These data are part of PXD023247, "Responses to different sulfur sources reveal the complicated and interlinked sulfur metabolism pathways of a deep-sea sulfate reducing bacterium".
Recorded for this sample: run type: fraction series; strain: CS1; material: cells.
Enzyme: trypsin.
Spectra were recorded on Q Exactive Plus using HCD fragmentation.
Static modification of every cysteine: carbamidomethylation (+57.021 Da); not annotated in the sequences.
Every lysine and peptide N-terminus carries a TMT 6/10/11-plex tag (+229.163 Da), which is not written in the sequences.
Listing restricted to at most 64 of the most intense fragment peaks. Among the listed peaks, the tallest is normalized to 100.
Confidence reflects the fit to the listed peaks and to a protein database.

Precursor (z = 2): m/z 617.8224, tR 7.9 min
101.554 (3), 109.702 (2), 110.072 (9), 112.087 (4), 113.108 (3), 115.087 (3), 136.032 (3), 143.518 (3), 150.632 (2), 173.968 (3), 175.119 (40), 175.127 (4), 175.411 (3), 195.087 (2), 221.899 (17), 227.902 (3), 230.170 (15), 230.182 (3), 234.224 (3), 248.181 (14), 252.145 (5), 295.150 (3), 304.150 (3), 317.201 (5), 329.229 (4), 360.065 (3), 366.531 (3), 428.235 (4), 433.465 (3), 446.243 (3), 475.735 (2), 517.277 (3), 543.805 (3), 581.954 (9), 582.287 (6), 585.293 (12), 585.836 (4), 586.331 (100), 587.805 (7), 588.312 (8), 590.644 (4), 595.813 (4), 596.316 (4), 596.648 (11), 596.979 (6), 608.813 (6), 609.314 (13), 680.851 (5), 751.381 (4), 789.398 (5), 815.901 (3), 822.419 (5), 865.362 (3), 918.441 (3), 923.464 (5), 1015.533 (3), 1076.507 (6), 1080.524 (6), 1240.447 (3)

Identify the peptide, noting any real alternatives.
SEAAYATHR (secure, 99%)

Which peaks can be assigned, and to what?
110.072 is Imm-H, 112.087 is Imm-R-NH3, 175.119 is y1, 230.170 is cleaved tag, 295.150 is y2-NH3, 317.201 is b1, 428.235 is b2-H2O, 446.243 is b2, 517.277 is b3, 588.312 is b4, 608.813 is precursor-H2O^2, 609.314 is precursor-NH3^2, 751.381 is b5, 789.398 is y7, 822.419 is b6, 918.441 is y8, 923.464 is b7